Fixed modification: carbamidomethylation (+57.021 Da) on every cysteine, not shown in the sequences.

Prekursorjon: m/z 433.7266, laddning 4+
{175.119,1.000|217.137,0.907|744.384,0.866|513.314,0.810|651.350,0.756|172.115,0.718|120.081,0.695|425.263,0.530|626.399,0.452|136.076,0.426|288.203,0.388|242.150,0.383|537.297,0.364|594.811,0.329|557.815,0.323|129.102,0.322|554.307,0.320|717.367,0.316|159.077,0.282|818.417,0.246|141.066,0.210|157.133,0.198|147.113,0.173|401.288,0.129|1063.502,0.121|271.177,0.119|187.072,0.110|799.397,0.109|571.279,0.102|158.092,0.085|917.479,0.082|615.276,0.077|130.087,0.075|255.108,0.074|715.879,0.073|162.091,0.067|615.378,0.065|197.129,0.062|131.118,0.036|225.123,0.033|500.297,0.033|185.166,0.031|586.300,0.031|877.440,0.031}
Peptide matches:
* MIGEIDRVTYEHLR	99%
Precursor error: -0.1 ppm | Matched intensity: 58% | Bond coverage: 12 of 13 | Observed mass: 1730.877 Da | Stretches of unproven order: M1-I2
Matched peaks:
m/z 136.076: immonium Y
m/z 158.092: y1-NH3
m/z 159.077: int(GE-CO)
m/z 175.119: y1
m/z 187.072: int(GE)
m/z 217.137: a2
m/z 271.177: y2-NH3
m/z 288.203: y2
m/z 425.263: y3
m/z 537.297: y8++
m/z 554.307: y4
m/z 586.300: y9-NH3++
m/z 594.811: y9++
m/z 651.350: y10++
m/z 715.879: y11++
m/z 717.367: y5
m/z 744.384: y12++
m/z 818.417: y6
m/z 917.479: y7

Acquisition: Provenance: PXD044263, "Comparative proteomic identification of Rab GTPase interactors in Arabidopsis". Source species: Arabidopsis thaliana. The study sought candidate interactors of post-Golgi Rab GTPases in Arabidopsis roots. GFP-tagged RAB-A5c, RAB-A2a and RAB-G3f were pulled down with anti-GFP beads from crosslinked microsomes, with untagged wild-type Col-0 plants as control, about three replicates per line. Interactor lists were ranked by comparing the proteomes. Recorded for this sample: strain: Col-0; material: roots; treatment: naphthyl acetic acid; dose: 5 µM; time: 3 days after treatment (17 days growth); medium: 0.3x Murashige and Skoog, 1% sucrose, liquid; extract: anti-GFP co-immunoprecipitation of crosslinked microsomes. The peptides result from digestion with trypsin. Instrument | Q Exactive.